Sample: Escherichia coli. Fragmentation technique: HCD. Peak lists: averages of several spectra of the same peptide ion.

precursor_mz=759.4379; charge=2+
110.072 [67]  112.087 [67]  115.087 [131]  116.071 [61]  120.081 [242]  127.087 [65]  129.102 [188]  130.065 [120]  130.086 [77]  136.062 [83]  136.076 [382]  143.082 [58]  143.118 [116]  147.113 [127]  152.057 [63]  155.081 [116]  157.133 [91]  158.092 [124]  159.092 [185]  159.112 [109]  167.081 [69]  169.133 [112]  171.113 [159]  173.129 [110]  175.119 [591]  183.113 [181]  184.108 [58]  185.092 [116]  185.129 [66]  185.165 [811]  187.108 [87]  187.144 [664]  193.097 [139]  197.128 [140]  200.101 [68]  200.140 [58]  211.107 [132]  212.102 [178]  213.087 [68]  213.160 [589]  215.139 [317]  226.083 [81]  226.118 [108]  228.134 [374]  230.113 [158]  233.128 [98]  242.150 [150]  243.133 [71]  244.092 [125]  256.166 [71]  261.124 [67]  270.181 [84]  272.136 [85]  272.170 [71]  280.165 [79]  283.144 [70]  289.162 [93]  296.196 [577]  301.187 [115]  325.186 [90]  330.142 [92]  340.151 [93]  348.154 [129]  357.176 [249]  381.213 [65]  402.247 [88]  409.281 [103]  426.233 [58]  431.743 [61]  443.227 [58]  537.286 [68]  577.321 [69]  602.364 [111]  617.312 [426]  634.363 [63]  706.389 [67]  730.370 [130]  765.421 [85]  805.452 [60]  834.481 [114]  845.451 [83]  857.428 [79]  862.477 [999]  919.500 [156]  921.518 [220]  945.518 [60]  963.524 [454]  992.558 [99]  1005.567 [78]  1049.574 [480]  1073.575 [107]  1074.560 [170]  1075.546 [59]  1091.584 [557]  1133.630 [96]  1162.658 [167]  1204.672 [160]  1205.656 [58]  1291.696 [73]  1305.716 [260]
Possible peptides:
#1 IVTIQTPYSLLNR [confident, 99%]
Modifications: none
Formula: C69H116N18O20
Calculated mass: 1516.8613 Da
Residues the ladder does not order: I1-V2, S9-L10
Identified fragments:
862.477: y7
185.165: a2
187.144: internal-TI-CO
175.119: y1
213.160: b2
296.196: b3-H2O
1091.584: y9
963.524: y8
136.076: imm. Y
228.134: internal-LN
215.139: internal-TI
1305.716: y11
212.102: internal-QT-H2O
1074.560: y9-NH3
1204.672: y10
230.113: internal-QT
242.150: internal-IQ
197.128: internal-TI-H2O
348.154: internal-PYS
158.092: y1-NH3
602.364: y5
1073.575: y9-H2O
409.281: b4-H2O
233.128: internal-PY-CO
289.162: y2
330.142: internal-PYS-H2O
402.247: y3
272.136: y2-NH3
765.421: y6
845.451: y7-NH3
537.286: y9-H2O²⁺
112.087: imm. R-NH3
261.124: internal-PY
431.743: y7²⁺
945.518: y8-H2O
1075.546: y9-NH3 13C
1205.656: y10 13C
200.140: internal-LN-CO